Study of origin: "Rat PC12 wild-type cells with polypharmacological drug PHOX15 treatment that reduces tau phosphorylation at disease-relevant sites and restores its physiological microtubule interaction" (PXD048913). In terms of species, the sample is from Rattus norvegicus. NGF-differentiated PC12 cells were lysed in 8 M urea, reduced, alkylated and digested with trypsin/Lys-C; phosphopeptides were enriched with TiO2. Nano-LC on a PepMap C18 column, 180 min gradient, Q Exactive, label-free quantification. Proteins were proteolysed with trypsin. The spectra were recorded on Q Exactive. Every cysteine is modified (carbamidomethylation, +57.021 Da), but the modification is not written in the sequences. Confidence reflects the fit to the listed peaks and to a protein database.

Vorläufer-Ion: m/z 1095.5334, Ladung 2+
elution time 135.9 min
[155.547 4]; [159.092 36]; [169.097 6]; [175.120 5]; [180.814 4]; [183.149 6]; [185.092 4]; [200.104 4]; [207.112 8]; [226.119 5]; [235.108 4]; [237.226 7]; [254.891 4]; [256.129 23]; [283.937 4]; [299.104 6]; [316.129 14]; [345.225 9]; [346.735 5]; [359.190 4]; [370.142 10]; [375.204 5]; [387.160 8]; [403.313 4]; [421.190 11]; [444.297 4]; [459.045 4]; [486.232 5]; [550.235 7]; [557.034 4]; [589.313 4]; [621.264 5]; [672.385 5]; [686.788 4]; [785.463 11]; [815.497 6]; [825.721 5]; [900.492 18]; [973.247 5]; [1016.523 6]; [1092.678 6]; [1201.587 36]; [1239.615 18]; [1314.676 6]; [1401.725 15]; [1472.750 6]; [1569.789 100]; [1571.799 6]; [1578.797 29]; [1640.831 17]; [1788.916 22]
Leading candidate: SFWEAPASLWDDINNVGLR (99%)
Modified residues: none; Formula: C100H144N26O30; Calculated monoisotopic mass: 2189.0542 Da; Precursor mass error: -0.9 ppm; Matched intensity: 62%; Backbone bonds with an ion: 14 of 18; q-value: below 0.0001; Taxon: Rattus norvegicus; Observed mass: 2189.052 Da; Residues the ladder does not order: S1-F2, W10-D11, G17-L18
Peaks accounted for:
  159.09 imm W
  169.10 internal-AP
  175.12 y1
  207.11 a2
  235.11 b2
  256.13 internal-PAS
  316.13 internal-WE
  345.23 y3
  421.19 b3
  444.30 y4
  550.24 b4
  621.26 b5
  672.39 y6
  785.46 y7
  900.49 y8
  1201.59 y10
  1314.68 y11
  1401.73 y12
  1472.75 y13
  1569.79 y14
  1640.83 y15